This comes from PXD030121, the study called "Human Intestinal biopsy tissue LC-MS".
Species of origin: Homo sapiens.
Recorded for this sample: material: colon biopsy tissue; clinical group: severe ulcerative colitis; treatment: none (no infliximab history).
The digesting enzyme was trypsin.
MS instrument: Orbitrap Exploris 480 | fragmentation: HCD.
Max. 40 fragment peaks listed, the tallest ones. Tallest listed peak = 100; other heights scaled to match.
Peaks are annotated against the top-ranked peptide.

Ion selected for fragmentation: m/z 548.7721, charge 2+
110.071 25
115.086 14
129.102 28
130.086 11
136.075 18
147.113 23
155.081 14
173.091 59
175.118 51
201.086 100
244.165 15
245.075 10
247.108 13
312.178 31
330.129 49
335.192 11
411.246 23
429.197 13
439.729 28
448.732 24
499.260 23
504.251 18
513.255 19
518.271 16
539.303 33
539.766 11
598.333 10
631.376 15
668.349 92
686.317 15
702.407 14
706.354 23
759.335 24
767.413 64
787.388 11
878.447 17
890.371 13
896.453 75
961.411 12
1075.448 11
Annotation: y1 (175.12); y2 (312.18); y3 (411.25); y4 (539.30); y5 (668.35); y6 (767.41); y7 (896.45); y7++ (448.73); y8++ (513.26); b2 (201.09); b3 (330.13); b4 (429.20); y7-H2O (878.45); y7-H2O++ (439.73); y8-H2O++ (504.25); a2 (173.09); precursor-H2O++ (539.77); immonium H (110.07)
Proposed peptide: AEEVEQVHR, probability 99%
Modifications: none | Elemental formula: C45H73N15O17 | Calculated monoisotopic mass: 1095.5309 Da | Explained intensity: 68% | Cleavages seen: 8 of 8 | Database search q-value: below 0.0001 | From protein: Apolipoprotein L2 (APOL2, Q9BQE5) | Position in protein: 103-111 | Specificity: one end was not made by the enzyme | Stretches of unproven order: none